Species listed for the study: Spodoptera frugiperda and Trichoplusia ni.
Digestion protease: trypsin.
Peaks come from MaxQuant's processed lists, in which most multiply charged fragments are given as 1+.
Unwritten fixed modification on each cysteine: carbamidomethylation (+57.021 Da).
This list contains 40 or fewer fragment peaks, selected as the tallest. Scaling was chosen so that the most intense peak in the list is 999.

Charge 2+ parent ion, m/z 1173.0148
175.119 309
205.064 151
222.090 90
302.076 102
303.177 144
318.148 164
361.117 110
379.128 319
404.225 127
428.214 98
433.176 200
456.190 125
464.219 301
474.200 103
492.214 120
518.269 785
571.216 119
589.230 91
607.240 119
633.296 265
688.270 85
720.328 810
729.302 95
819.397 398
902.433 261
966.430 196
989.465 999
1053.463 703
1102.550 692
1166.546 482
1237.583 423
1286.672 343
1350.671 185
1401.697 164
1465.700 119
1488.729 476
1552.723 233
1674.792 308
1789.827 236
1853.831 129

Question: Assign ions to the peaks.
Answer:
mz,ion
175.119,y1+ +R
303.177,y2+ +Q
404.225,y3+ +T
518.269,y4+ +N
633.296,y5+ +D
720.328,y6+ +S
819.397,y7+ +V
966.430,y8+ +M(+15.99)
1053.463,y9+ +S
1166.546,y10+ +L
1237.583,y11+ +A
1350.671,y12+ +L
1465.700,y13+ +D
1552.723,y14+ +S
1853.831,y17+ +DGE
379.128,b4+
492.214,b5+ +L
607.240,b6+ +D
902.433,y8-CH4SO+
989.465,y9-CH4SO+
1102.550,y10-CH4SO+
1286.672,y12-CH4SO+
1401.697,y13-CH4SO+
1488.729,y14-CH4SO+
1674.792,y16-CH4SO+
1789.827,y17-CH4SO+
361.117,b4-H2O+
428.214,b5-CH4SO+
474.200,b5-H2O+
589.230,b6-H2O+
729.302,b8-CH4SO+
464.219,a5+
205.064,internal M(+15.99)G
318.148,internal M(+15.99)GL
433.176,internal M(+15.99)GLD

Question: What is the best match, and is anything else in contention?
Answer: SSM(+15.99)GLDGESDLALSM(+15.99)VSDNTQR
P(correct): 0.99

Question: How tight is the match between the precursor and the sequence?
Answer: Expected m/z 1173.0152; deviation -0.4 ppm.

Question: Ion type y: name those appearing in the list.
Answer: y1, y2, y3, y4, y5, y6, y7, y8, y9, y10, y11, y12, y13, y14 and y17.